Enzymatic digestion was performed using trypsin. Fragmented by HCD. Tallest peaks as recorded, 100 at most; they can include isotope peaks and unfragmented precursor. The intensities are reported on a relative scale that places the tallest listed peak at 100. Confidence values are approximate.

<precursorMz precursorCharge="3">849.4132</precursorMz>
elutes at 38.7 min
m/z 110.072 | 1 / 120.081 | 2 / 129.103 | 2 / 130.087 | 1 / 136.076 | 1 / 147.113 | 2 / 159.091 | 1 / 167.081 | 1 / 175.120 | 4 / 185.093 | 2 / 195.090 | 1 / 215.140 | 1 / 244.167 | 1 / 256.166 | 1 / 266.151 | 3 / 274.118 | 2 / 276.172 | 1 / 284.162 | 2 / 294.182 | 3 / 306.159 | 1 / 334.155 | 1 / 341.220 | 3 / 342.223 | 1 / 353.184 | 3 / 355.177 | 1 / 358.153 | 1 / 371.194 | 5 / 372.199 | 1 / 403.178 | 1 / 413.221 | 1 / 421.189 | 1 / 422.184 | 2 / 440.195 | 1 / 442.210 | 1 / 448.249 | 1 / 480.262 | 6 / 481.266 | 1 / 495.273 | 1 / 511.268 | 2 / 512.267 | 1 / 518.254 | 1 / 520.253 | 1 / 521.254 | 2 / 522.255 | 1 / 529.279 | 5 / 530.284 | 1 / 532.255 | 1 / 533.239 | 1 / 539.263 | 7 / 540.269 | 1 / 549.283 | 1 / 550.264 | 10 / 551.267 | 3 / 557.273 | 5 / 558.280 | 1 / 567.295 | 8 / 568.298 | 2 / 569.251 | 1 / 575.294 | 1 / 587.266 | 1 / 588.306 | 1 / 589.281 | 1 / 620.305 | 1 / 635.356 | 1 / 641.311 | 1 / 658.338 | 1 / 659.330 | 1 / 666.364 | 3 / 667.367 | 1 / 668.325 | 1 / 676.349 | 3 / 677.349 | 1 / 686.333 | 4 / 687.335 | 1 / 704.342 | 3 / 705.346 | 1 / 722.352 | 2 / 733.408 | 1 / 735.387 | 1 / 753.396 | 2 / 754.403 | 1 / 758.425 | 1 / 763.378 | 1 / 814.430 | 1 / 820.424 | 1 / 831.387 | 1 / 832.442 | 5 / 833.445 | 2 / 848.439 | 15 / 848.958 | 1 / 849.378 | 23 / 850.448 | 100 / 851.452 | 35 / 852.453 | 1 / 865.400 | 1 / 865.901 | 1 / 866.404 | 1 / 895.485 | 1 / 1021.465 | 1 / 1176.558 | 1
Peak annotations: imm H at 110.072, imm F at 120.081, y(1)-18 at 129.103, y(1)-17 at 130.087, imm Y at 136.076, y(1) at 147.113, a(2) at 215.140, y(2) at 244.167, y(3) at 341.220, y(3) iso1 at 342.223, b(6)-17^2 at 371.194, b(7)^2 at 448.249, b(10)-18^2 at 620.305, b(6) at 758.425, b(14)^2 at 865.400, b(14)^2 iso1 at 865.901, b(14)^2 iso2 at 866.404, b(7) at 895.485, b(17)-17^2 at 1021.465, y(10) at 1176.558
Leading candidate: LEYRPVHM(+15.99)NTLDDEVETFPPK
ID confidence: confident, 99%
Modified residues: oxidation on M8
Elemental formula: C113H172N28O37S
Theoretical neutral mass: 2545.2159 Da
Error: +0.7 ppm
Backbone bonds with an ion: 7 of 20
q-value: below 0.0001
Precursor neutral mass: 2545.218 Da